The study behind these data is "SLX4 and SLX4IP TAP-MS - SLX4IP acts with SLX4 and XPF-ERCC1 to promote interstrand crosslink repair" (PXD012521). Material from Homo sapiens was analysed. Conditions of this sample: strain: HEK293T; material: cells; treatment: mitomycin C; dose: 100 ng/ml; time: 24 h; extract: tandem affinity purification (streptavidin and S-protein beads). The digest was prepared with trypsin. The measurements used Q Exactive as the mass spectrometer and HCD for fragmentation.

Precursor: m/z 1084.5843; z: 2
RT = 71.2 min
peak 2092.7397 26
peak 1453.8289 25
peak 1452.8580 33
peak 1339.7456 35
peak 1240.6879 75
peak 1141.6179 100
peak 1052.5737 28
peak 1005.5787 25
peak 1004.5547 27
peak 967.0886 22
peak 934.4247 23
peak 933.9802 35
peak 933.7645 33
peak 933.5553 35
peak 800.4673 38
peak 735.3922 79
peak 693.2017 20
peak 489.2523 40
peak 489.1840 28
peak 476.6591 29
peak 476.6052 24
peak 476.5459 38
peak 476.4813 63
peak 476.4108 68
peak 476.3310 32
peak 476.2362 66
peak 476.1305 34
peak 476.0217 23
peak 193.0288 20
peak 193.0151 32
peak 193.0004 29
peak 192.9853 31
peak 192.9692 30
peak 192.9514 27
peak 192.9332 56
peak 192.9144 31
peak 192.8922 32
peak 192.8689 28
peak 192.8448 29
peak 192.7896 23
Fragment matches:
800.4673,y8+
1004.5547,y10+ +GF
1141.6179,y11+ +H
1240.6879,y12+ +V
1339.7456,y13+ +V
1452.8580,y14+ +L
1052.5737,precursor-CH4SO++
Best candidate: GPWEM(ox)VLVVHGFPSSVAALR
Confidence in the match: 90%
Not ruled out: -
PTMs: oxidation on M5
Molecular formula: C100H154N26O26S
Calculated mass: 2167.1248 Da
Matched intensity: 23%
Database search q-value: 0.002
Protein match: Structure-specific endonuclease subunit SLX1 (SLX1A, Q9BQ83)
Species: Homo sapiens